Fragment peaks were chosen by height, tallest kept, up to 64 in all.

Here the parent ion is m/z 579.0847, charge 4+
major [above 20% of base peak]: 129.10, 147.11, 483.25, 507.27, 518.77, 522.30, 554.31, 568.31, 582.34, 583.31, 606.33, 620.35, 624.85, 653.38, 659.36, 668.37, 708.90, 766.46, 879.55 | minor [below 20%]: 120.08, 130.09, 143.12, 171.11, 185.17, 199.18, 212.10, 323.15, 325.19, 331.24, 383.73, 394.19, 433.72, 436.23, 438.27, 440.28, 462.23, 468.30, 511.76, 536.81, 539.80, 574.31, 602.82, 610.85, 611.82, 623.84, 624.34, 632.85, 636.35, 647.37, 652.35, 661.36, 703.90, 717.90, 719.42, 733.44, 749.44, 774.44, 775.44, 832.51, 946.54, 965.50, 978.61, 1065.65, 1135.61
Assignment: LGPGKGHQGFGVLSVILANHAIK (confidence 0.99)
PTMs: none
Monoisotopic mass: 2312.3117 Da
Error: -0.9 ppm
Order not fixed by the main ion series: L1-G2, P3-G4, K5-H7, Q8-G11, A21-I22
Ion assignments: F immonium at 120.08, y1-H2O at 129.10, y1-NH3 at 130.09, a2 at 143.12, y1 at 147.11, b2 at 171.11, int GPG at 212.10, int GHQ at 323.15, b4 at 325.19, y3 at 331.24, y7 2+ at 383.73, int ANHA at 394.19, int LANH at 436.23, y8 2+ at 440.28, y4 at 468.30, b11 2+ at 518.77, b12 2+ at 568.31, y5 at 582.34, b13 2+ at 624.85, y6-NH3 at 636.35, b7 at 647.37, y6 at 653.38, b14-H2O 2+ at 659.36, b14 2+ at 668.37, b15-H2O 2+ at 708.90, b15 2+ at 717.90, y7-NH3 at 749.44, y7 at 766.46, b16 2+ at 774.44, y8 at 879.55, y9 at 978.61, y10 at 1065.65, b12 at 1135.61

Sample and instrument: The peptides come from proteins digested with trypsin. MS/MS on Orbitrap Exploris 480, fragmentation by HCD.